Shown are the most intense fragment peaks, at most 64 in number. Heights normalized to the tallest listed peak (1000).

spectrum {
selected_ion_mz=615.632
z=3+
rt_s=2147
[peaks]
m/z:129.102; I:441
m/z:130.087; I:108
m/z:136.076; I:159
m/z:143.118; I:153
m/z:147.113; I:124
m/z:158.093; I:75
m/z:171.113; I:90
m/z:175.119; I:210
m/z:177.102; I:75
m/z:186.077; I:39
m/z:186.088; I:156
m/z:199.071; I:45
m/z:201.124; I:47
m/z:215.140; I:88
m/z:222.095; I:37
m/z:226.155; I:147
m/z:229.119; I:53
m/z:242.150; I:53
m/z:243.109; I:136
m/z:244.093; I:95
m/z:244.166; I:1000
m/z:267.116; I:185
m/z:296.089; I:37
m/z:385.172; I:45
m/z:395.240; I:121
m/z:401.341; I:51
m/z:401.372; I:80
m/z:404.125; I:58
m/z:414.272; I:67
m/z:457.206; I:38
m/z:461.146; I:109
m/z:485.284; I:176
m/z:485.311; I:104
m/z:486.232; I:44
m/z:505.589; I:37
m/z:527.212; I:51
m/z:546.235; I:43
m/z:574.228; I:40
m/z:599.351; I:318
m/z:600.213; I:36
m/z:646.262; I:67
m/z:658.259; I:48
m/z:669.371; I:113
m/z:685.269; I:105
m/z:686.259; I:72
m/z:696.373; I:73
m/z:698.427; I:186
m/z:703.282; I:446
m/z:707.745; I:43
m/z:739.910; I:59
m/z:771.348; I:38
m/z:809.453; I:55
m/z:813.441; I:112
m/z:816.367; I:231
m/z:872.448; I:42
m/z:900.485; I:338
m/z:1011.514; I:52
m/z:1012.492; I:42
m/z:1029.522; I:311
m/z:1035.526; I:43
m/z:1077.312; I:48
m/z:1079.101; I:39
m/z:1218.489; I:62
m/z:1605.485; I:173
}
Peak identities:
mz,ion
147.113,y1
244.166,y2
414.272,y4
485.311,y5
599.351,y6
698.427,y7
813.441,y8
900.485,y9
1029.522,y10
486.232,b4
646.262,b5
703.282,b6
816.367,b7
129.102,y1-H2O
130.087,y1-NH3
226.155,y2-H2O
1011.514,y10-H2O
1012.492,y10-NH3
685.269,b6-H2O
686.259,b6-NH3
143.118,int. GI-CO
158.093,int. NA-CO
171.113,int. GI
186.088,int. NA
242.150,int. AGI
243.109,int. NAG
244.093,int. NE
404.125,int. NEC(+57.02)
461.146,int. NEC(+57.02)G
Peptide: (+57.02)-GKNEC(+57.02)GIESDVNAGIPK (75%)
Observed mass: 1843.874 Da

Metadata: The sample was obtained from Schistosoma mansoni. Sample conditions: material: esophageal fragment; time: adult, 45 days after mouse infection. The digestion used trypsin.